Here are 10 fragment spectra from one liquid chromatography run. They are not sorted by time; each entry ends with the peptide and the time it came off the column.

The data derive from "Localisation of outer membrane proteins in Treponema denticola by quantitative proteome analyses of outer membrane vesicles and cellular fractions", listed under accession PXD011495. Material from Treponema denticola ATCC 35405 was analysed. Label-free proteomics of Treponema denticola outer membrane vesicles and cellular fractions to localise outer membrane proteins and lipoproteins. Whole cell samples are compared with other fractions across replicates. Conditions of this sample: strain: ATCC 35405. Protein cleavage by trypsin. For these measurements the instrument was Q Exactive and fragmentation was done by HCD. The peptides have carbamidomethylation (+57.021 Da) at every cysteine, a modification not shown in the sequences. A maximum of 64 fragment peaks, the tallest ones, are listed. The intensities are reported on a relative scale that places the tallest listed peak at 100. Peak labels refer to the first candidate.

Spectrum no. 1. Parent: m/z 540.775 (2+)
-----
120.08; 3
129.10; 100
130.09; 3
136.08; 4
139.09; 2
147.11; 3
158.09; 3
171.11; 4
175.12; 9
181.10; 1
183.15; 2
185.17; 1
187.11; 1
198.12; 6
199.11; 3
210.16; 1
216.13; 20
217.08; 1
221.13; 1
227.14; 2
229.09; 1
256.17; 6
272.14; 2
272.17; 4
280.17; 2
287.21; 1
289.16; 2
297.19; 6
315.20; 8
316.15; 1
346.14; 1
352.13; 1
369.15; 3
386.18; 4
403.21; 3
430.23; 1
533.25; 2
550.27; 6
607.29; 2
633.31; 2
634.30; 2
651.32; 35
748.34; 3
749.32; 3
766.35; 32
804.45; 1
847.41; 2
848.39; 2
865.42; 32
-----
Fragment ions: {"175.12": "y1", "289.16": "y2", "403.21": "y3", "550.27": "y4", "651.32": "y5", "766.35": "y6", "865.42": "y7", "216.13": "b2", "315.20": "b3", "430.23": "b4", "158.09": "y1-NH3", "272.14": "y2-NH3", "386.18": "y3-NH3", "533.25": "y4-NH3", "633.31": "y5-H2O", "634.30": "y5-NH3", "748.34": "y6-H2O", "749.32": "y6-NH3", "847.41": "y7-H2O", "848.39": "y7-NH3", "198.12": "b2-H2O", "199.11": "b2-NH3", "297.19": "b3-H2O", "287.21": "a3", "217.08": "internal-DT", "229.09": "internal-NN", "316.15": "internal-VDT", "120.08": "F immonium"}
Proposed peptide: SKVDTFNNR
Probability: 99%
RT (min): 23.0

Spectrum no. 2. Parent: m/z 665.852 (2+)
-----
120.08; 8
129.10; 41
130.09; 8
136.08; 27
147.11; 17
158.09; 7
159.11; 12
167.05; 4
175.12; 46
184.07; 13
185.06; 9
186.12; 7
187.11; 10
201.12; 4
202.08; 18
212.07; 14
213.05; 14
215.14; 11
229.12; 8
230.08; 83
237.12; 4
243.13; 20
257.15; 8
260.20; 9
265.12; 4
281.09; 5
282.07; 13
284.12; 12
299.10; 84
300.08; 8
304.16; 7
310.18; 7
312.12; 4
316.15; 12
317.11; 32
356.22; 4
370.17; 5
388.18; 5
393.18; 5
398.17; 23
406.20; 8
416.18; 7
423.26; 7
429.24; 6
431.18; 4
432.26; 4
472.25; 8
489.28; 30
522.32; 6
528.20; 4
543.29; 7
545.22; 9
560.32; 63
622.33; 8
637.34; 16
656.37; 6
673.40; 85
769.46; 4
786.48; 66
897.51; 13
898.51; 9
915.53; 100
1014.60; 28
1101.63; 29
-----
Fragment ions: {"175.12": "y1", "304.16": "y2", "432.26": "y3", "489.28": "y4", "560.32": "y5", "673.40": "y6", "786.48": "y7", "915.53": "y8", "1014.60": "y9", "1101.63": "y10", "230.08": "b2", "317.11": "b3", "416.18": "b4", "545.22": "b5", "158.09": "y1-NH3", "472.25": "y4-NH3", "543.29": "y5-NH3", "656.37": "y6-NH3", "769.46": "y7-NH3", "897.51": "y8-H2O", "898.51": "y8-NH3", "212.07": "b2-H2O", "213.05": "b2-NH3", "299.10": "b3-H2O", "398.17": "b4-H2O", "528.20": "b5-NH3", "202.08": "a2", "388.18": "a4", "159.11": "internal-SV-CO", "186.12": "internal-GK", "187.11": "internal-SV", "201.12": "internal-VE-CO", "215.14": "internal-EI-CO", "229.12": "internal-VE", "243.13": "internal-EI", "316.15": "internal-SVE", "356.22": "internal-EII", "429.24": "internal-SVEI", "431.18": "internal-DSVE"}
Proposed peptide: NDSVEIIAGKER
Probability: 99%
RT (min): 36.9

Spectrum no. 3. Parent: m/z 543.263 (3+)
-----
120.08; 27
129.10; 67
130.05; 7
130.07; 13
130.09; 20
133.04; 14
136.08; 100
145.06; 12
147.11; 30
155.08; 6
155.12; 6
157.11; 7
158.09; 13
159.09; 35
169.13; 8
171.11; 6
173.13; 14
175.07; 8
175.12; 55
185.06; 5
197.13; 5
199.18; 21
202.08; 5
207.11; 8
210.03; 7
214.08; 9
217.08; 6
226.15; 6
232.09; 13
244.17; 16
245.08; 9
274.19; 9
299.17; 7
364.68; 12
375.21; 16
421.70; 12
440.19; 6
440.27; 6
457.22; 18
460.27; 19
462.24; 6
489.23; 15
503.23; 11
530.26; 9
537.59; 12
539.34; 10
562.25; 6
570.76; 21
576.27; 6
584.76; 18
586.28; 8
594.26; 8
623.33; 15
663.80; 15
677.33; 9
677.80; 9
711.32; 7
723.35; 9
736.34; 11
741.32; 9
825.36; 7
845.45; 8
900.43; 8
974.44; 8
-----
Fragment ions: {"175.12": "y1", "274.19": "y2", "460.27": "y3", "623.33": "y4", "900.43": "y6", "586.28": "y8^2+", "736.34": "y11^2+", "457.22": "b4", "364.68": "b6^2+", "421.70": "b7^2+", "503.23": "b8^2+", "584.76": "b9^2+", "677.80": "b10^2+", "157.11": "y1-H2O", "158.09": "y1-NH3", "440.19": "b4-NH3", "711.32": "b6-NH3", "825.36": "b7-NH3", "537.59": "p-NH3^3+", "136.08": "Y immonium", "159.09": "W immonium"}
Proposed peptide: RGQDRDNYYWVR
Probability: 99%
RT (min): 37.4

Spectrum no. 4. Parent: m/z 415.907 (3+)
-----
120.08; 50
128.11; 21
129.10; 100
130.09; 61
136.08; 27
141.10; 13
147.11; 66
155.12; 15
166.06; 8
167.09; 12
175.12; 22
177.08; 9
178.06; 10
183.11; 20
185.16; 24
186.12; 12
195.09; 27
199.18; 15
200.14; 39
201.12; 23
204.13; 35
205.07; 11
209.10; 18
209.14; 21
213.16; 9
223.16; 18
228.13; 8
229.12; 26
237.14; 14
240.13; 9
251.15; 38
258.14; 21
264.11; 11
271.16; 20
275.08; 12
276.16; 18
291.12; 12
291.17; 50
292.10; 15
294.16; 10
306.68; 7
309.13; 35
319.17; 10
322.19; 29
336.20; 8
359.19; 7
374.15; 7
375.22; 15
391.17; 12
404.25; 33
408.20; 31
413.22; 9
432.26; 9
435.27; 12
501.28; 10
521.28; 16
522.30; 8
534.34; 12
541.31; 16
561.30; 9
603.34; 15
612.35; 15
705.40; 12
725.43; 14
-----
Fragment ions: {"147.11": "y1", "204.13": "y2", "291.17": "y3", "404.25": "y4", "541.31": "y5", "271.16": "y5^2+", "612.35": "y6", "306.68": "y6^2+", "725.43": "y7", "309.13": "b3", "408.20": "b4", "521.28": "b5", "705.40": "b7", "129.10": "y1-H2O", "130.09": "y1-NH3", "186.12": "y2-H2O", "291.12": "b3-H2O", "292.10": "b3-NH3", "391.17": "b4-NH3", "413.22": "b8-NH3^2+", "240.13": "internal-LSG-H2O", "258.14": "internal-LSG", "294.16": "internal-GHV", "322.19": "internal-LAH", "435.27": "internal-ILAH"}
Proposed peptide: NGHVILAHLSGK
Probability: 99%
RT (min): 38.2

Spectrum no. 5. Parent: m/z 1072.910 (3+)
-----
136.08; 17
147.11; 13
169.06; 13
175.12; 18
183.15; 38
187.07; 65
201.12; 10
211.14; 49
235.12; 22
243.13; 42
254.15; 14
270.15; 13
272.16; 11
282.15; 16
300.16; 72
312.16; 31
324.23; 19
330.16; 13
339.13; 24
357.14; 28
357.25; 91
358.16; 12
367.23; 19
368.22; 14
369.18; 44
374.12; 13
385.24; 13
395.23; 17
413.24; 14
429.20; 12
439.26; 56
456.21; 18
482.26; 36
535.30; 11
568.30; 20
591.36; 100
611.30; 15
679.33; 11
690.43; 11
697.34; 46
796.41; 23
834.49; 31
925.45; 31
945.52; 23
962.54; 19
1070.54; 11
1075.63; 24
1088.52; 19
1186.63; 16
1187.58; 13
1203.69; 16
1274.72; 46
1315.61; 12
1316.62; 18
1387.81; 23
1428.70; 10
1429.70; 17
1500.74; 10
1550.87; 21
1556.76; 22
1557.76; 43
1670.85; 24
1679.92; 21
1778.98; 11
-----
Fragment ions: {"147.11": "y1", "357.25": "y3", "591.36": "y5", "690.43": "y6", "834.49": "y8", "962.54": "y9", "1075.63": "y10", "1203.69": "y11", "1274.72": "y12", "1387.81": "y13", "1550.87": "y14", "1679.92": "y15", "1778.98": "y16", "187.07": "b2", "300.16": "b3", "413.24": "b4", "945.52": "y9-NH3", "169.06": "b2-H2O", "282.15": "b3-H2O", "395.23": "b4-H2O", "611.30": "b6-H2O", "272.16": "a3", "385.24": "a4", "183.15": "internal-IP-CO", "201.12": "internal-SI", "211.14": "internal-IP", "235.12": "internal-PH", "243.13": "internal-LE", "312.16": "internal-LES-H2O", "324.23": "internal-IPL", "330.16": "internal-LES", "374.12": "internal-DEE", "439.26": "internal-PLLD", "568.30": "internal-PLLDE", "697.34": "internal-PLLDEE", "136.08": "Y immonium"}
Proposed peptide: EGLLESIPLLDEEVEYLAQIQGSVPHPLK
Probability: 99%
RT (min): 82.6

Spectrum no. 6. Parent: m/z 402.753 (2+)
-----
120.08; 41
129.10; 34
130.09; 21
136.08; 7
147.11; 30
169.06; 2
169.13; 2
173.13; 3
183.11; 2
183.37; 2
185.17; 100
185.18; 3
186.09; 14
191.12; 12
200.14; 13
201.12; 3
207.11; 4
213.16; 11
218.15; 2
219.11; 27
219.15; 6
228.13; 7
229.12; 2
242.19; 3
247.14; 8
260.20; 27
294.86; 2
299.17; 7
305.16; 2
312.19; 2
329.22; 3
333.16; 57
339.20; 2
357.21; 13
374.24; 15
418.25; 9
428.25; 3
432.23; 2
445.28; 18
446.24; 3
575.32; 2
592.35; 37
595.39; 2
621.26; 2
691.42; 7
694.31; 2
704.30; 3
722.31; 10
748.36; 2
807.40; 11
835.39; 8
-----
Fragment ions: {"147.11": "y1", "260.20": "y2", "374.24": "y3", "445.28": "y4", "592.35": "y5", "691.42": "y6", "213.16": "b2", "129.10": "y1-H2O", "130.09": "y1-NH3", "242.19": "y2-H2O", "357.21": "y3-NH3", "428.25": "y4-NH3", "575.32": "y5-NH3", "185.17": "a2", "186.09": "internal-AN", "191.12": "internal-FA-CO", "200.14": "internal-NL-CO", "219.11": "internal-FA", "219.15": "internal-VF-CO", "228.13": "internal-NL", "247.14": "internal-VF", "299.17": "internal-ANL", "333.16": "internal-FAN", "446.24": "internal-FANL", "120.08": "F immonium"}
Proposed peptide: LVFANLK
Probability: 99%
RT (min): 56.5

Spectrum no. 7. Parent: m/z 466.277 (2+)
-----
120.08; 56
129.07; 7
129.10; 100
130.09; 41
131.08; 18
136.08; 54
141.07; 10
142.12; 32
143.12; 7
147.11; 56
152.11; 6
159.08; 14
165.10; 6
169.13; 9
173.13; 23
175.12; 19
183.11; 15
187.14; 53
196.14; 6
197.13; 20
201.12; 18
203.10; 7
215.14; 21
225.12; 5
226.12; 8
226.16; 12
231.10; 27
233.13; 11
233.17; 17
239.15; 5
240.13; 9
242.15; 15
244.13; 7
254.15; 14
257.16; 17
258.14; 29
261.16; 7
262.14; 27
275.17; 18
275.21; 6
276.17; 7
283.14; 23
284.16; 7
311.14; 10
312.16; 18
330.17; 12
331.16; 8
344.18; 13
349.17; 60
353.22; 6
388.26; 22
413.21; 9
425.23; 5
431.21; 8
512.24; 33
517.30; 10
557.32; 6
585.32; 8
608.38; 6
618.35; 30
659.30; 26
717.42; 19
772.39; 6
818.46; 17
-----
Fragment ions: {"147.11": "y1", "275.17": "y2", "388.26": "y3", "517.30": "y4", "618.35": "y5", "717.42": "y6", "818.46": "y7", "215.14": "b2", "129.10": "y1-H2O", "130.09": "y1-NH3", "257.16": "y2-H2O", "258.14": "y2-NH3", "197.13": "b2-H2O", "187.14": "a2", "312.16": "internal-VTE-H2O", "330.17": "internal-VTE", "344.18": "internal-TEL", "431.21": "internal-TVTE"}
Proposed peptide: ITVTELQK
Probability: 99%
RT (min): 41.3

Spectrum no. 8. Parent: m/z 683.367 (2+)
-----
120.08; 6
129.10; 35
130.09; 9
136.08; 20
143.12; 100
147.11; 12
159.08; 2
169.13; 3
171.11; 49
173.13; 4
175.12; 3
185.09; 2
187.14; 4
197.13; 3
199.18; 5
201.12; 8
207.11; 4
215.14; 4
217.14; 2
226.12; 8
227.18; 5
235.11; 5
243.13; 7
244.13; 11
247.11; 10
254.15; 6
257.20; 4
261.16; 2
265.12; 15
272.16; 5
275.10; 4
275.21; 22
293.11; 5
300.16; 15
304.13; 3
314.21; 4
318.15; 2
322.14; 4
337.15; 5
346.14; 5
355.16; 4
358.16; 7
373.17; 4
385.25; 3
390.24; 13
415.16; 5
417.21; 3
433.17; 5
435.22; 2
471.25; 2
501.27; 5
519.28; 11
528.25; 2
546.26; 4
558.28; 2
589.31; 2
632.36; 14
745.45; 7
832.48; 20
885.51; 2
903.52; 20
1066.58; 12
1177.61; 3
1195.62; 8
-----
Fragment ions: {"147.11": "y1", "275.21": "y2", "390.24": "y3", "519.28": "y4", "632.36": "y5", "745.45": "y6", "832.48": "y7", "903.52": "y8", "1066.58": "y9", "1195.62": "y10", "171.11": "b2", "300.16": "b3", "129.10": "y1-H2O", "130.09": "y1-NH3", "257.20": "y2-H2O", "501.27": "y4-H2O", "885.51": "y8-H2O", "1177.61": "y10-H2O", "589.31": "y10-H2O^2+", "143.12": "a2", "272.16": "a3", "159.08": "internal-AS", "173.13": "internal-SL-CO", "199.18": "internal-LL-CO", "201.12": "internal-SL", "207.11": "internal-YA-CO", "215.14": "internal-IE-CO", "227.18": "internal-LL", "235.11": "internal-YA", "243.13": "internal-IE", "244.13": "internal-DK", "265.12": "internal-EY-CO", "275.10": "internal-EY-H2O", "293.11": "internal-EY", "304.13": "internal-YAS-H2O", "314.21": "internal-SLL", "322.14": "internal-YAS", "355.16": "internal-EDK-H2O", "358.16": "internal-LED", "373.17": "internal-EDK", "385.25": "internal-ASLL", "435.22": "internal-YASL", "471.25": "internal-LLED", "136.08": "Y immonium"}
Proposed peptide: GIEYASLLEDKK
Probability: 99%
RT (min): 56.3

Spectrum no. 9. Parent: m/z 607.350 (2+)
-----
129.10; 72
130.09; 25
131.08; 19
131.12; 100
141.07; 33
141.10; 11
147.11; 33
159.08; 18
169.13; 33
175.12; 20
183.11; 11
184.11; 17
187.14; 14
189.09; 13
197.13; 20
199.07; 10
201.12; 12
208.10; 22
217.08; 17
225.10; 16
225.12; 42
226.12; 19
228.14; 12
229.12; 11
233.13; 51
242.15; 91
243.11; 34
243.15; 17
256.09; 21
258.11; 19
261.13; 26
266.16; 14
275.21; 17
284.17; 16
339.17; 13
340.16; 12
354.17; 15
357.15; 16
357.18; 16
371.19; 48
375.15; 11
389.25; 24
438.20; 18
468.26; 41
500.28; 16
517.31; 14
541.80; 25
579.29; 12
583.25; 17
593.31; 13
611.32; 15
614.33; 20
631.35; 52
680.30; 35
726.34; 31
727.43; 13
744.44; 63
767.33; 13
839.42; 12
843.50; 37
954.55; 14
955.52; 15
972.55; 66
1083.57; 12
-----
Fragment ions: {"147.11": "y1", "275.21": "y2", "389.25": "y3", "517.31": "y4", "631.35": "y5", "744.44": "y6", "843.50": "y7", "972.55": "y8", "242.15": "b2", "371.19": "b3", "129.10": "y1-H2O", "130.09": "y1-NH3", "500.28": "y4-NH3", "614.33": "y5-NH3", "955.52": "y8-NH3", "1083.57": "y9-NH3", "541.80": "y9-H2O^2+", "225.12": "b2-NH3", "354.17": "b3-NH3"}
Proposed peptide: LQEVLNQNKK
Probability: 99%
RT (min): 26.0

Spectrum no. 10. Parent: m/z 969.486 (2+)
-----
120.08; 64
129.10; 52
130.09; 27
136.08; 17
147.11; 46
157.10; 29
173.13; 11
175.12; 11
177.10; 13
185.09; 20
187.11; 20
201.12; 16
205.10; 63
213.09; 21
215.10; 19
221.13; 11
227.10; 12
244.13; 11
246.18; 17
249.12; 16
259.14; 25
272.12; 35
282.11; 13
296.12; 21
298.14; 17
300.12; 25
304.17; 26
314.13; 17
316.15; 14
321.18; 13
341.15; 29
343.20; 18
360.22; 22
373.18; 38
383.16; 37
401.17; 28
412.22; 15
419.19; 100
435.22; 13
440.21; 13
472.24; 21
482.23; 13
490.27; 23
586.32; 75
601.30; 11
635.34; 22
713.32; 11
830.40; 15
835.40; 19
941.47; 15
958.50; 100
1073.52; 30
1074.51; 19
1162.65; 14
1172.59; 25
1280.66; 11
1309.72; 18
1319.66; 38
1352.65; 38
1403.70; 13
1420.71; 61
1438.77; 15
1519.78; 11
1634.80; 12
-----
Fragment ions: {"147.11": "y1", "246.18": "y2", "360.22": "y3", "586.32": "y5", "958.50": "y8", "1073.52": "y9", "1172.59": "y10", "1319.66": "y11", "1420.71": "y12", "1519.78": "y13", "1634.80": "y14", "205.10": "b2", "304.17": "b3", "419.19": "b4", "1352.65": "b12", "129.10": "y1-H2O", "130.09": "y1-NH3", "343.20": "y3-NH3", "472.24": "y4-NH3", "941.47": "y8-NH3", "601.30": "b6-H2O", "177.10": "a2", "157.10": "internal-GV", "173.13": "internal-VT-CO", "185.09": "internal-DP-CO", "187.11": "internal-VD-CO", "201.12": "internal-VT", "213.09": "internal-DP", "215.10": "internal-VD", "221.13": "internal-TF-CO", "227.10": "internal-PE", "249.12": "internal-TF", "272.12": "internal-GVD", "298.14": "internal-DVT-H2O", "316.15": "internal-DVT", "341.15": "internal-PEN", "373.18": "internal-DTR", "440.21": "internal-PENV", "120.08": "F immonium"}
Proposed peptide: FGVDVTFVDTRDPENVK
Probability: 99%
RT (min): 67.4